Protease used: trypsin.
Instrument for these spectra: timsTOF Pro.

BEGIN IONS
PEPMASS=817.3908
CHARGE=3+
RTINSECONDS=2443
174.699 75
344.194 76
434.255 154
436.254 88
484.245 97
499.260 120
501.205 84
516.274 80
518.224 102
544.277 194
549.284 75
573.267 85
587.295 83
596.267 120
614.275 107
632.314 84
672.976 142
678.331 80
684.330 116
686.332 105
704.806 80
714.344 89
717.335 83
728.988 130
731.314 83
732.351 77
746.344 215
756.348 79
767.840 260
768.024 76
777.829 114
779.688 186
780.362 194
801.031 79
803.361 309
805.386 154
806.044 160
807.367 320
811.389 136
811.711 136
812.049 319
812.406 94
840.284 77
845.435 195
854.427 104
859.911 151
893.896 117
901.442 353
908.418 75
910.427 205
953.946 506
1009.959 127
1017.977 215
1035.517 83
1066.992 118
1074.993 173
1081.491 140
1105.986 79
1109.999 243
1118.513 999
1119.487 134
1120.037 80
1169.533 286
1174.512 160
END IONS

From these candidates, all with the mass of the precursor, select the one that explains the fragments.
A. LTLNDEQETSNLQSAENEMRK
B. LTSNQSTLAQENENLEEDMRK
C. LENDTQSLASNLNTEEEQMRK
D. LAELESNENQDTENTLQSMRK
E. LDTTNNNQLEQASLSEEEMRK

B, that is, LTSNQSTLAQENENLEEDMRK. Matched b and y ions by option: 3 for A, 15 for B, 2 for C, 1 for D and 2 for E.

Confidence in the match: confident, 99%
Ions assigned: {"y3": 434.255, "b5": 544.277, "y4": 549.284, "y9-H2O++": 573.267, "b6-NH3": 614.275, "y5": 678.331, "b7-H2O": 714.344, "b7": 732.351, "y12++": 767.840, "y20+++": 779.688, "y13++": 803.361, "y6": 807.367, "parent-H2O+++": 811.389, "parent-NH3+++": 811.711, "parent-NH3+++ isotope": 812.049, "b8": 845.435, "y14++": 859.911, "y15++": 910.427, "y16++": 953.946, "y17++": 1017.977, "y18++": 1074.993, "y19-NH3++": 1109.999, "y19++": 1118.513}